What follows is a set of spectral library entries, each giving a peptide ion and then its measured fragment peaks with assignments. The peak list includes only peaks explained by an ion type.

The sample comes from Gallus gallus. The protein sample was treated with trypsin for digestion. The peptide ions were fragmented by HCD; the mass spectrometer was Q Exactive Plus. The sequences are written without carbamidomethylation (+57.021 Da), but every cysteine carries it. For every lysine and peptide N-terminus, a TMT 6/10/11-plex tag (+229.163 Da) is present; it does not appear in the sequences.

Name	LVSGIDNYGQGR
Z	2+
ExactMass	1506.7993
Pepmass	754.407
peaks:
112.087|0.07 imm(R-NH3)
136.076|0.11 imm(Y)
158.092|0.13 y1-NH3
175.119|0.64 y1
215.113|0.07 y2-NH3
230.170|1.00 cleaved tag
315.258|0.25 a1
343.253|0.42 b1
442.320|0.19 b2
529.354|0.08 b3
586.377|0.07 b4
677.292|0.07 y6-NH3
694.323|0.45 y6
814.482|0.29 b6
928.528|0.17 b7
1066.488|0.21 y10
1091.589|0.07 b8
1165.551|0.28 y11
//
ID confidence: almost certain

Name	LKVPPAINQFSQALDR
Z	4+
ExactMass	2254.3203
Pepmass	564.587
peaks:
101.071|0.06 imm(Q)
120.081|0.26 imm(F)
158.092|0.02 y1-NH3
175.118|0.21 y1
216.098|0.04 SQ internal
228.134|0.03 IN internal
230.170|0.05 cleaved tag
243.108|0.03 NQ internal
266.149|0.04 PPA internal
273.120|0.04 y2-NH3
287.134|0.03 SQA internal
290.145|0.04 y2
350.758|0.06 b2++
400.293|0.53 b3++
403.230|0.07 y3
448.818|0.08 b4++
457.235|0.02 y4-NH3
474.266|0.15 y4
493.279|0.02 PPAIN internal
532.864|1.00 b6++
585.297|0.06 y5-NH3
589.406|0.32 b7++
602.325|0.08 y5
646.427|0.18 b8++
672.326|0.02 y6-NH3
689.355|0.34 y6
700.509|0.05 b2
701.944|0.03 b9-NH3++
710.453|0.08 b9++
771.582|0.02 a3
799.577|0.10 b3
836.424|0.15 y7
947.459|0.03 y8-NH3
964.480|0.03 y8
//
ID confidence: almost certain

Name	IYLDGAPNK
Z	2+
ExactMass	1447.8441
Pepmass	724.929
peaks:
136.076|0.04 imm(Y)
230.170|1.00 cleaved tag
315.259|0.24 a1
343.253|0.42 b1
376.275|0.24 y1
478.319|0.03 a2
490.319|0.06 y2
506.317|0.22 b2
569.358|0.02 y3-H2O
570.340|0.02 y3-NH3
587.371|0.63 y3
591.403|0.03 a3
619.401|0.12 b3
658.407|0.06 y4
715.428|0.47 y5
715.919|0.06 parent-H2O++
734.425|0.45 b4
791.450|0.16 b5
830.454|0.15 y6
834.491|0.13 a6
862.483|0.29 b6
943.541|0.10 y7
959.540|0.02 b7
1073.578|0.03 b8
1106.601|0.23 y8
//
ID confidence: almost certain

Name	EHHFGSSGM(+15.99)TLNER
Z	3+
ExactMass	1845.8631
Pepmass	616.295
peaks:
110.072|1.00 imm(H)
120.081|0.26 imm(F)
158.092|0.02 y1-NH3
175.119|0.13 y1
177.102|0.01 FG-CO internal
205.097|0.03 FG internal
230.170|0.05 cleaved tag
257.140|0.05 y4-H2O++
275.124|0.02 HH internal
285.134|0.04 HF internal
287.135|0.01 y2-NH3
304.163|0.02 y2
308.163|0.02 b3-H2O++
316.669|0.02 y5++
317.169|0.33 b3++
331.217|0.04 a1
359.212|0.21 b1
390.704|0.06 b4++
401.178|0.03 y3-NH3
418.205|0.03 y3
419.213|0.09 b5++
453.724|0.06 b6-H2O++
462.730|0.03 b6++
468.276|0.16 a2
496.271|0.81 b2
525.751|0.03 b8-H2O++
531.288|0.08 y4
534.758|0.01 b8++
594.961|0.07 parent-CH4SO+++
605.337|0.08 a3
632.336|0.08 y5
633.330|0.17 b3
715.370|0.03 y6-CH4SO
772.393|0.10 y7-CH4SO
780.392|0.02 b4
836.386|0.03 y7
859.425|0.09 y8-CH4SO
923.421|0.02 y8
946.458|0.08 y9-CH4SO
1003.480|0.33 y10-CH4SO
1010.453|0.03 y9
1067.476|0.07 y10
1150.547|0.16 y11-CH4SO
1214.538|0.02 y11
//
ID confidence: almost certain